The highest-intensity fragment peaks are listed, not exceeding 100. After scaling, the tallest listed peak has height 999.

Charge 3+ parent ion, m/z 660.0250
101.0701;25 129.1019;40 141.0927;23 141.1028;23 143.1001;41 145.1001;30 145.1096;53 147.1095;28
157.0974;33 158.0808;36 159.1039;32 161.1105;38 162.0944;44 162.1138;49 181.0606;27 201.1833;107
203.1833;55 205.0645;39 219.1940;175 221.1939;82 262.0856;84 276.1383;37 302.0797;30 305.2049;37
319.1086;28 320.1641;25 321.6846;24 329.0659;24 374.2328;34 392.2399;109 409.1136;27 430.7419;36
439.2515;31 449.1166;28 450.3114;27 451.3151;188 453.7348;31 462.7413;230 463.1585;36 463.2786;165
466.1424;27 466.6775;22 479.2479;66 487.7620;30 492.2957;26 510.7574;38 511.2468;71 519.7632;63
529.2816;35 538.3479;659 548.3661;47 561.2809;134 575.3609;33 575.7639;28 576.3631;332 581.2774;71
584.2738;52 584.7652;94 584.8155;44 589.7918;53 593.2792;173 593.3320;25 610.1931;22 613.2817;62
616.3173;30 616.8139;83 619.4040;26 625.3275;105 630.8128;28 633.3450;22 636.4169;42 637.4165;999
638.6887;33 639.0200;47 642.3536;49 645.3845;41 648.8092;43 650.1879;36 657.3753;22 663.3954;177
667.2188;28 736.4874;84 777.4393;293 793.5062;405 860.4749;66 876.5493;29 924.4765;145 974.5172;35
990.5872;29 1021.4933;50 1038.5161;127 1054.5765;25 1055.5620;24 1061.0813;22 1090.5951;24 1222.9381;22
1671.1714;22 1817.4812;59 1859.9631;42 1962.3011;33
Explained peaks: 129.1019 -> internal GV-CO; 157.0974 -> internal GV; 205.0645 -> internal M[+15.9949]G; 262.0856 -> internal NM[+15.9949]; 319.1086 -> internal NM[+15.9949]G; 392.2399 -> b1; 409.1136 -> internal M[+15.9949]NM[+15.9949]; 451.3151 -> y1; 463.1585 -> internal SNM[+15.9949]N; 463.2786 -> b2; 466.1424 -> internal M[+15.9949]NM[+15.9949]G; 538.3479 -> y2; 548.3661 -> a3; 576.3631 -> b3; 619.4040 -> y3-H2O; 637.4165 -> y3; 638.6887 -> parent-CH4SO+++; 639.0200 -> parent-CH4SO+++ iso1; 645.3845 -> b4-H2O; 663.3954 -> b4; 736.4874 -> y4; 777.4393 -> b5; 793.5062 -> y5; 860.4749 -> b6-CH4SO; 876.5493 -> y6-CH4SO; 924.4765 -> b6; 974.5172 -> b7-CH4SO; 990.5872 -> y7-CH4SO; 1021.4933 -> b7-NH3; 1038.5161 -> b7; 1054.5765 -> y7; 1055.5620 -> y7 iso1
Putative IDs:
  [+304.2054]-SALSNM[+15.9949]NM[+15.9949]GVVSK[+304.2054]	confident
Monoisotopic mass: 1977.0485 Da | Precursor error: +2.4 ppm | Bonds covered: 12 of 12 | Measured neutral mass: 1977.053 Da | Order not shown by the fragments: none

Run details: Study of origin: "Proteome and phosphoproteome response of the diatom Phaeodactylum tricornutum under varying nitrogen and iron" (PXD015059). Source organism: Phaeodactylum tricornutum. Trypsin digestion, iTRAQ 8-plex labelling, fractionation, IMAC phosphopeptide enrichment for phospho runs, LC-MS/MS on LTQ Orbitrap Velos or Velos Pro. The sample: material: cells; fraction: fraction 4. MS/MS acquired on LTQ Orbitrap Velos.